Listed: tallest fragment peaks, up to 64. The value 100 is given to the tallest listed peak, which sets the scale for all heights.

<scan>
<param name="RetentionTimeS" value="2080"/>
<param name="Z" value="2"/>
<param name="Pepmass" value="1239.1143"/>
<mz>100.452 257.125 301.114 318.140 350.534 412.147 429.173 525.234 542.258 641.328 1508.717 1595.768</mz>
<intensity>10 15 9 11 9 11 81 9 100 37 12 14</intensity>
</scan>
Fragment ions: 542.258 b4 | 429.173 b3 | 641.328 b5 | 257.125 internal QQ | 1595.768 y15 | 1508.717 y14 | 412.147 b3-NH3 | 301.114 b2 | 525.234 b4-NH3
Proposed peptides:
  [Carbamyl]-EQQIVIQSSGGLSKDDIENM[Oxidation]VK, probability 40%

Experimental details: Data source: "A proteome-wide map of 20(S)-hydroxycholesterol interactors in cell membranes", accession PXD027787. Sample species: Mus musculus. Recorded for this sample: strain: NIH3T3; material: cell lysate; extract: biotinylated 20(S)-hydroxycholesterol probe pulldown. Proteins were cut into peptides with trypsin. Fragmentation by HCD.